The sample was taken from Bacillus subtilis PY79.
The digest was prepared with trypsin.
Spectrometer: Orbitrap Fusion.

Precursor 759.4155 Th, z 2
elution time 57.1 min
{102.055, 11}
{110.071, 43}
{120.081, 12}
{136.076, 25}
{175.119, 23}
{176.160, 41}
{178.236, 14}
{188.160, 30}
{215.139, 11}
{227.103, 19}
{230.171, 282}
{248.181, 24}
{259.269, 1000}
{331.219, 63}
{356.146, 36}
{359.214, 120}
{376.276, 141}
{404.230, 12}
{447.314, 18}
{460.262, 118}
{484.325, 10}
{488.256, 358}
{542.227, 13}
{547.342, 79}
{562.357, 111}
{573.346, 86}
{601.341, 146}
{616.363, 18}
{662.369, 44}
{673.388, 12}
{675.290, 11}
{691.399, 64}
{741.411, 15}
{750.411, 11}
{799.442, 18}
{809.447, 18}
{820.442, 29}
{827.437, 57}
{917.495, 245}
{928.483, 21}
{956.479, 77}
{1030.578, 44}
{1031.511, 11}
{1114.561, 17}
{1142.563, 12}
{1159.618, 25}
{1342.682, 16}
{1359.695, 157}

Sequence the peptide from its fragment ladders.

Charge 2+ and m/z 759.4155 put the neutral mass of the precursor at 1516.816 Da.

y series, read from the C-terminus, beginning at water plus a proton (19.018):
y1 376.276: +357.258 = K(+229.16)
y2 562.357: +186.081 = W
y3 691.399: +129.042 = E
y4 820.442: +129.043 = E
y5 917.495: +97.053 = P
y6 1030.578: +113.083 = L/I
y7 1159.618: +129.040 = E
Remainder from the last y ion to MH+: 358.21 = E with the terminal +229.16

b ions: N-terminus first, starting mass one proton (1.007):
b1 359.214: +358.207 = E with the terminal +229.16
b2 488.256: +129.042 = E
b3 601.341: +113.085 = L/I
b5 827.437: +226.096 = a gap that may be E + P (this step gives no order)
b6 956.479: +129.042 = E
b7 1142.563: +186.084 = W
MH+ minus water minus the last b ion: 357.25 = K(+229.16)

Record: peptide (+229.16)-EELPEEWK(+229.16), matched; mass 1516.818 Da, calculated. The ladders do not distinguish L from I.

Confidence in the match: 99%
Ions assigned:
  488.256 b2
  230.171 cleaved tag
  917.495 y5
  601.341 b3
  376.276 y1
  359.214 b1
  460.262 a2
  562.357 y2
  573.346 a3
  956.479 b6
  691.399 y3
  331.219 a1
  827.437 b5
  1030.578 y6
  356.146 internal PEE
  820.442 y4
  1159.618 y7
  928.483 a6
  227.103 internal PE
  799.442 a5
  1114.561 a7
  542.227 internal PEEW
  1142.563 b7
  673.388 y3-H2O
  750.411 precursor-H2O++
  102.055 Imm-E